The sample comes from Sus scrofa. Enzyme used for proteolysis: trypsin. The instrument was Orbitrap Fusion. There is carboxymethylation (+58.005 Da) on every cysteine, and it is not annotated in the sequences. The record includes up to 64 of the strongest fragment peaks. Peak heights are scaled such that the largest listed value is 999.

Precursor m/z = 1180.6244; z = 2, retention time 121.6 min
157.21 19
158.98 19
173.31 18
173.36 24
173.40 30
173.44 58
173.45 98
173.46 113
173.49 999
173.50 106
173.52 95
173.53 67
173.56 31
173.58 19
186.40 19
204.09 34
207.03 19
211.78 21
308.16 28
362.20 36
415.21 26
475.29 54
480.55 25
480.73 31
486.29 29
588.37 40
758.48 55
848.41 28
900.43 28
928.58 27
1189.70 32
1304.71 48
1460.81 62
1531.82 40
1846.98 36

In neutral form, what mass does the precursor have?
Computed: 2359.234 Da. Method: (m/z − 1.00728) × 2.

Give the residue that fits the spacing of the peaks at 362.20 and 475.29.
The gap amounts to 113.09; the matching residue is leucine or isoleucine (L/I) at residue mass 113.08.

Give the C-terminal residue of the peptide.
That is lysine (K).

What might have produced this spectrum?
ELTAVSNNAGVDNFGLGLLLQSK (99%)

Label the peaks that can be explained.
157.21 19 ?
158.98 19 ?
173.31 18 ?
173.36 24 ?
173.40 30 ?
173.44 58 ?
173.45 98 ?
173.46 113 ?
173.49 999 ?
173.50 106 ?
173.52 95 ?
173.53 67 ?
173.56 31 ?
173.58 19 ?
186.40 19 ?
204.09 34 ?
207.03 19 ?
211.78 21 ?
308.16 28 ?
362.20 36 y3
415.21 26 b4
475.29 54 y4
480.55 25 ?
480.73 31 ?
486.29 29 ?
588.37 40 y5
758.48 55 y7
848.41 28 ?
900.43 28 b9
928.58 27 y9
1189.70 32 y11
1304.71 48 y12
1460.81 62 y14
1531.82 40 ?
1846.98 36 y18

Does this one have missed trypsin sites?
No missed cleavages.